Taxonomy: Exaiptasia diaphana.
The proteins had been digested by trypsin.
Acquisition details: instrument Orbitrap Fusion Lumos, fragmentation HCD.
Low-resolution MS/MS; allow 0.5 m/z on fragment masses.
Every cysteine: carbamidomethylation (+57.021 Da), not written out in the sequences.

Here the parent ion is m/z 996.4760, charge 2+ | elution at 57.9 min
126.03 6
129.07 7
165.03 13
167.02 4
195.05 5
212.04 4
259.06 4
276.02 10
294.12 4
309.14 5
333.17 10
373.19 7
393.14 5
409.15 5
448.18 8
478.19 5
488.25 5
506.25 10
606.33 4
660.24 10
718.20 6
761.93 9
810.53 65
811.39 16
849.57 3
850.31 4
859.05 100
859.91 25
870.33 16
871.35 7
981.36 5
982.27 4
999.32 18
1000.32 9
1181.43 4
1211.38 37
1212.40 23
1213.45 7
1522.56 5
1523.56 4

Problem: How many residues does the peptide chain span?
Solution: 18 residues long.

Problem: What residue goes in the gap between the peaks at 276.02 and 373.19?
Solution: The spacing comes out at 97.17. That corresponds to proline (P), residue mass 97.05.

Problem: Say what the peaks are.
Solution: 259.06: b2-NH3+, 276.02: b2+, 333.17: y3+, 373.19: b3+, 448.18: y4+, 606.33: y11++, 660.24: y6+, 761.93: y14++, 810.53: y15++, 859.05: y16++, 870.33: y8+, 871.35: y8+ iso1, 981.36: y9-H2O+, 982.27: y9-H2O+ iso1, 999.32: y9+, 1000.32: y9+ iso1, 1211.38: y11+, 1212.40: y11+ iso1, 1522.56: y14+, 1523.56: y14+ iso1

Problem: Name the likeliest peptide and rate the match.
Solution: M[Oxidation]QPPPTLPDEPLPDDASR [very high, 99%]